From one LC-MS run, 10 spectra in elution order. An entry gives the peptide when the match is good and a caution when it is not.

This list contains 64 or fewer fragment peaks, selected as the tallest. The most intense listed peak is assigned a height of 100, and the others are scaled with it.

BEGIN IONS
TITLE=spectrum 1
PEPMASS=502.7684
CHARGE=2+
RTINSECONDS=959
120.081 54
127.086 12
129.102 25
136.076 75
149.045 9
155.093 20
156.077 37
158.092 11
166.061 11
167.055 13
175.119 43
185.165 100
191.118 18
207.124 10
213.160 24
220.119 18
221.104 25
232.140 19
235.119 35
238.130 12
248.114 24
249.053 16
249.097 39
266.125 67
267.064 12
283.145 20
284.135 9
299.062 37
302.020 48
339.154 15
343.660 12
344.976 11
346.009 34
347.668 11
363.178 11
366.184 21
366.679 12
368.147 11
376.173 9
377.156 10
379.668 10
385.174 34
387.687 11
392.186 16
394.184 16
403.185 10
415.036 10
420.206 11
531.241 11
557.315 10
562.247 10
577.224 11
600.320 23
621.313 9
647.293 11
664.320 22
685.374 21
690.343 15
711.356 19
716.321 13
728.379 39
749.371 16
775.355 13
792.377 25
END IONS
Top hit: IVQNM[+15.9949]K[+43.0058]GR (prob. 0.90)
Molecular formula: C40H73N15O13S | Source protein: Ribosomal protein l18 (PTSG_06513, F2UG10) | Stretches of unproven order: I1-V2, N4-K6
Fragment annotation: 175.119 is y1 +R, 232.140 is y2 +G, 664.320 is y5 +NM[+15.9949]K[+43.0058], 792.377 is y6 +Q, 213.160 is b2 +IV, 158.092 is y1-NH3, 600.320 is y5-CH4SO, 647.293 is y5-NH3, 728.379 is y6-CH4SO, 775.355 is y6-NH3, 185.165 is a2

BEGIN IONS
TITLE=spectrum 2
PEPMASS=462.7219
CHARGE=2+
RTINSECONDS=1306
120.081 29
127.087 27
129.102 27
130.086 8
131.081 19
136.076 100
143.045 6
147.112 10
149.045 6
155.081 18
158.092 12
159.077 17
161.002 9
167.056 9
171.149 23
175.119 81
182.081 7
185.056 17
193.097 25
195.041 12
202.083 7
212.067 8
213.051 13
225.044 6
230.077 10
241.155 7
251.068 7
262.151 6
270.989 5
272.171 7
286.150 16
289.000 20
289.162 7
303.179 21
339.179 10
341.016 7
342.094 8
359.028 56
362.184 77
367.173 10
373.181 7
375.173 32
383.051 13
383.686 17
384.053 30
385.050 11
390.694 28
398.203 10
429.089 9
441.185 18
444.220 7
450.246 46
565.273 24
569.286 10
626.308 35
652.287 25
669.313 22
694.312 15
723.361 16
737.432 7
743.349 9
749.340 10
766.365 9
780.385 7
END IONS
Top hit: unassigned

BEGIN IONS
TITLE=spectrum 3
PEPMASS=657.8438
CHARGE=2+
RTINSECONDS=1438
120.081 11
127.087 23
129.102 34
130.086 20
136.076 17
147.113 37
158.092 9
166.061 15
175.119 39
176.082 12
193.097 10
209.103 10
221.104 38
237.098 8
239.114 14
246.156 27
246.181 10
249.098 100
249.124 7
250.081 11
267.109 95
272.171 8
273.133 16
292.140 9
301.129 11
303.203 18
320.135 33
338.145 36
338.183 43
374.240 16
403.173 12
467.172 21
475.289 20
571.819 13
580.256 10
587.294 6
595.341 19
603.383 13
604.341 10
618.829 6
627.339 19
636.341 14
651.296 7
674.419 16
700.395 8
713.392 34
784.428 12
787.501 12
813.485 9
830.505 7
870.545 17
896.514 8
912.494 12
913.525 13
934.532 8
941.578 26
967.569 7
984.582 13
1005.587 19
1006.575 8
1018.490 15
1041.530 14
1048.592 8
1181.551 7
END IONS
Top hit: no reliable match

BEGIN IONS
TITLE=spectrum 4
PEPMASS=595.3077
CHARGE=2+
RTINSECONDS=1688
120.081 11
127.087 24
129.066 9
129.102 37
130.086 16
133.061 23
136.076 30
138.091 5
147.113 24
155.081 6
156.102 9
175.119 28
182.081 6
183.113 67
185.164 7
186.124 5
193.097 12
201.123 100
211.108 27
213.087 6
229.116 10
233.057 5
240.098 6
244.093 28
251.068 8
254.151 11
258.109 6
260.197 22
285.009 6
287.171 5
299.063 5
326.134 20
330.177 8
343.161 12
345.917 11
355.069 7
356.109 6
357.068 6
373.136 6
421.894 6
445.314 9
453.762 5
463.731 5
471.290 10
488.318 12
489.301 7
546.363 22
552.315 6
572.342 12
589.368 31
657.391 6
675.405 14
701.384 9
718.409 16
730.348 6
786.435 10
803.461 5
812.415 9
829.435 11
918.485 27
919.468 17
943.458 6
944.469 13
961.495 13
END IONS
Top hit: EVDQETGK[+43.0058]LK (prob. 0.85) or anything else (prob. 0.15)
Molecular formula: C49H84N14O20 | Source protein: Cytosolic purine 5'-nucleotidase (PTSG_12614, F2UHD5) | Stretches of unproven order: E1-V2, D3-Q4, G7-K8
Fragment annotation: 147.113 is y1 +K, 260.197 is y2 +L, 488.318 is y4 +GK[+43.0058], 589.368 is y5 +T, 718.409 is y6 +E, 961.495 is y8 +DQ, 229.116 is b2 +EV, 129.102 is y1-H2O, 130.086 is y1-NH3, 471.290 is y4-NH3, 572.342 is y5-NH3, 701.384 is y6-NH3, 829.435 is y7-NH3, 944.469 is y8-NH3, 211.108 is b2-H2O, 326.134 is b3-H2O, 201.123 is a2, 330.177 is TGK[+43.0058] internal, 343.161 is VDQ internal, 373.136 is DQE internal

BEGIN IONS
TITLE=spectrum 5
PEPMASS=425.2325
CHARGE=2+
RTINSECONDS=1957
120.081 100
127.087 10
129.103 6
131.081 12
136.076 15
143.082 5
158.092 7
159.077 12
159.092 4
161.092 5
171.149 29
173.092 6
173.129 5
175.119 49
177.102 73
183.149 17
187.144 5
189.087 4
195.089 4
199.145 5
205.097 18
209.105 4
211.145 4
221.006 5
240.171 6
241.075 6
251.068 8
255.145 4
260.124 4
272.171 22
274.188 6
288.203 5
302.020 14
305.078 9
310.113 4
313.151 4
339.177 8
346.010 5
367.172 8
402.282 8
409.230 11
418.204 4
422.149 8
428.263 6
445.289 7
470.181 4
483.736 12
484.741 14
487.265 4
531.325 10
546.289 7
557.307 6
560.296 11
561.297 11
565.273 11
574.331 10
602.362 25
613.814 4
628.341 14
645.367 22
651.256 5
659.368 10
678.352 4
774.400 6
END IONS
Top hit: GFAEK[+43.0058]VR (prob. 0.90)
Molecular formula: C37H60N12O11 | Source protein: Glutathione S-transferase (PTSG_01007, F2TY46) | Stretches of unproven order: G1-F2
Fragment annotation: 175.119 is y1 +R, 274.188 is y2 +V, 445.289 is y3 +K[+43.0058], 574.331 is y4 +E, 645.367 is y5 +A, 205.097 is b2 +GF, 158.092 is y1-NH3, 428.263 is y3-NH3, 557.307 is y4-NH3, 628.341 is y5-NH3, 177.102 is a2, 120.081 is immonium F

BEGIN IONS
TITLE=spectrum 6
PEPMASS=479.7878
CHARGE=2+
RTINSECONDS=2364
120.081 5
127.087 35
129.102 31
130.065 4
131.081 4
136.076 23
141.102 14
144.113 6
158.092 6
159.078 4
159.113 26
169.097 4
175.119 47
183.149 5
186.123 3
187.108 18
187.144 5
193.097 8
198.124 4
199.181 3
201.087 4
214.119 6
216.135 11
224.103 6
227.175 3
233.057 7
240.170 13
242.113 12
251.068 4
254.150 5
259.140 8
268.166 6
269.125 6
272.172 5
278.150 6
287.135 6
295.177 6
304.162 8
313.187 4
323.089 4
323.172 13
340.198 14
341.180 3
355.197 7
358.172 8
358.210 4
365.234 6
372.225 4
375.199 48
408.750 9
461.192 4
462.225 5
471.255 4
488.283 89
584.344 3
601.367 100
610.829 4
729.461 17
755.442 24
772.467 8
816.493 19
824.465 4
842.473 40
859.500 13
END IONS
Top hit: VSK[+43.0058]LLAER (prob. 0.85) or [+43.0058]-VSKLLAER (prob. 0.05)
Molecular formula: C41H75N13O13 | Source protein: Cinnamyl-alcohol dehydrogenase family/CAD family (PTSG_01107, F2U0U2) | Stretches of unproven order: none
Fragment annotation under the best match: 175.119 is y1 +R, 304.162 is y2 +E, 375.199 is y3 +A, 488.283 is y4 +L, 601.367 is y5 +L, 772.467 is y6 +K[+43.0058], 859.500 is y7 +S, 187.108 is b2 +VS, 358.210 is b3 +K[+43.0058], 158.092 is y1-NH3, 287.135 is y2-NH3, 358.172 is y3-NH3, 471.255 is y4-NH3, 584.344 is y5-NH3, 755.442 is y6-NH3, 842.473 is y7-NH3, 169.097 is b2-H2O, 340.198 is b3-H2O, 341.180 is b3-NH3, 159.113 is a2, 199.181 is LL-CO internal, 201.087 is AE internal, 227.175 is LL internal, 259.140 is SK[+43.0058] internal, 372.225 is SK[+43.0058]L internal

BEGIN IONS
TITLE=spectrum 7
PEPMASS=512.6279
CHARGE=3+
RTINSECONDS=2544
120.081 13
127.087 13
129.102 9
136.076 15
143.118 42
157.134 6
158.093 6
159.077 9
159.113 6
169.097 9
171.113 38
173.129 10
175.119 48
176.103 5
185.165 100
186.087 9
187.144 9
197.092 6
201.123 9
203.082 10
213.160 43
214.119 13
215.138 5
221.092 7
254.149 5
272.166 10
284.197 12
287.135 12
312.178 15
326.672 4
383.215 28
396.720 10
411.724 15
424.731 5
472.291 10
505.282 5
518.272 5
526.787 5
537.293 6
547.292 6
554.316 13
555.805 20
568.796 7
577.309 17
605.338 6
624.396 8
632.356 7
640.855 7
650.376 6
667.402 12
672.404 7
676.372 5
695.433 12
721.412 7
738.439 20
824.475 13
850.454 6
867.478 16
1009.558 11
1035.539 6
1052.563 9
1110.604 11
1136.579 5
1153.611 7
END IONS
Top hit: IVAVTGQEALK[+43.0058]AHR (prob. 0.90)
Molecular formula: C66H114N22O20 | Source protein: Alanine--tRNA ligase (PTSG_10699, F2UQ47) | Stretches of unproven order: I1-V2, G6-Q7
Fragment annotation: 175.119 is y1 +R, 312.178 is y2 +H, 383.215 is y3 +A, 554.316 is y4 +K[+43.0058], 667.402 is y5 +L, 738.439 is y6 +A, 867.478 is y7 +E, 1052.563 is y9 +GQ, 526.787 is y9++, 1153.611 is y10 +T, 577.309 is y10++, 213.160 is b2 +IV, 284.197 is b3 +A, 158.093 is y1-NH3, 537.293 is y4-NH3, 650.376 is y5-NH3, 721.412 is y6-NH3, 850.454 is y7-NH3, 1035.539 is y9-NH3, 518.272 is y9-NH3++, 1136.579 is y10-NH3, 568.796 is y10-NH3++, 185.165 is a2, 143.118 is VA-CO internal, 159.077 is TG internal, 171.113 is VA internal, 173.129 is VT-CO internal, 186.087 is GQ internal, 201.123 is VT internal, 287.135 is TGQ internal

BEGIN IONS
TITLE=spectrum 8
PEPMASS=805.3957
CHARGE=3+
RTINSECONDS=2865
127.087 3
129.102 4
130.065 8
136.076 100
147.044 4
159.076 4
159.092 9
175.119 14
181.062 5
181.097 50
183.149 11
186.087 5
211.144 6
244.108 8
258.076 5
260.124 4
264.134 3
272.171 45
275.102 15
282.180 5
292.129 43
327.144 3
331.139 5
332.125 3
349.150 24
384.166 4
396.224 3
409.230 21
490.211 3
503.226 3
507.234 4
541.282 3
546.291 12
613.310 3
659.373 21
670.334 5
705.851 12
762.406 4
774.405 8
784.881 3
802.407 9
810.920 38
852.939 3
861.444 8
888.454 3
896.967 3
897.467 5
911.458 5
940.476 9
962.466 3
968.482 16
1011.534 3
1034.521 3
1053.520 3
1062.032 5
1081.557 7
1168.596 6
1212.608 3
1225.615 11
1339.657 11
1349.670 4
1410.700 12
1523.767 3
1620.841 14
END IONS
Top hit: YAHMRPFVAAWNANMSKVYR picked at isotope +2 (prob. 0.55) or anything else (prob. 0.45)
Fragment annotation: 175.119 is y1 +R, 897.467 is y7, 1339.657 is y11, 670.334 is y11++, 1410.700 is y12 +A, 705.851 is y12++, 136.076 is immonium Y, 159.092 is immonium W

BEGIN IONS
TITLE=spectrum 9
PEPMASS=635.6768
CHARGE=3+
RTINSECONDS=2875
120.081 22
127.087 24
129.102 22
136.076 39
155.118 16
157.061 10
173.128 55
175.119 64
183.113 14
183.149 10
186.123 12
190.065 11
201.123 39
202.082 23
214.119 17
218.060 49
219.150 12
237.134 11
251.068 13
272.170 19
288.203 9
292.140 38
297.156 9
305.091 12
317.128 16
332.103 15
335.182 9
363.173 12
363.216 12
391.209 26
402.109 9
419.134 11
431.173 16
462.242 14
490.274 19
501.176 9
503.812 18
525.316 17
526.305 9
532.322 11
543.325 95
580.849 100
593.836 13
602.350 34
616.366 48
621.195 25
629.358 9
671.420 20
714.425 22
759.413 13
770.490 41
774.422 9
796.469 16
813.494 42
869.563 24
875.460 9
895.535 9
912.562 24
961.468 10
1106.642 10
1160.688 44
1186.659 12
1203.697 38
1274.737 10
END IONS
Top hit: unidentified

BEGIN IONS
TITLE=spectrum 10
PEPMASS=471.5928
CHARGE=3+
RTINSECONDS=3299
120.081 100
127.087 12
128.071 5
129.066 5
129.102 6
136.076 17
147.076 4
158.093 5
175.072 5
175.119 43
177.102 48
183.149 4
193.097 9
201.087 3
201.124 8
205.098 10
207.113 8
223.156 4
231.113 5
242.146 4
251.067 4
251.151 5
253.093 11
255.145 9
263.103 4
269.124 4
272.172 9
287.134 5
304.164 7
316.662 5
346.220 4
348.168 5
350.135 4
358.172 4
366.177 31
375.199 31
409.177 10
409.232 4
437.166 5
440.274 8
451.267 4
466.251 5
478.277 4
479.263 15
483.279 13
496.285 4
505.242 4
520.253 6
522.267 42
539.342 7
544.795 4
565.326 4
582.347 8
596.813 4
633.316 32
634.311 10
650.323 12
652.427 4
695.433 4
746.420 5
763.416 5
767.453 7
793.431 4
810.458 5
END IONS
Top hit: LDHIK[+43.0058]LQFAER (prob. 0.90)
Molecular formula: C63H101N19O18 | Source protein: Eukaryotic translation initiation factor 5B (PTSG_02481, F2U2B6) | Stretches of unproven order: L1-H3
Fragment annotation: 175.119 is y1 +R, 304.164 is y2 +E, 375.199 is y3 +A, 522.267 is y4 +F, 650.323 is y5 +Q, 763.416 is y6 +L, 366.177 is b3 +LDH, 479.263 is b4 +I, 158.093 is y1-NH3, 287.134 is y2-NH3, 358.172 is y3-NH3, 505.242 is y4-NH3, 316.662 is y5-H2O++, 348.168 is b3-H2O, 746.420 is b6-NH3, 201.124 is a2, 451.267 is a4, 201.087 is AE internal, 223.156 is HI-CO internal, 251.151 is HI internal, 253.093 is DH internal, 120.081 is immonium F

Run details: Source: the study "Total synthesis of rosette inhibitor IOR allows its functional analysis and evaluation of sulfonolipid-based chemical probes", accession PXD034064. Protease: trypsin.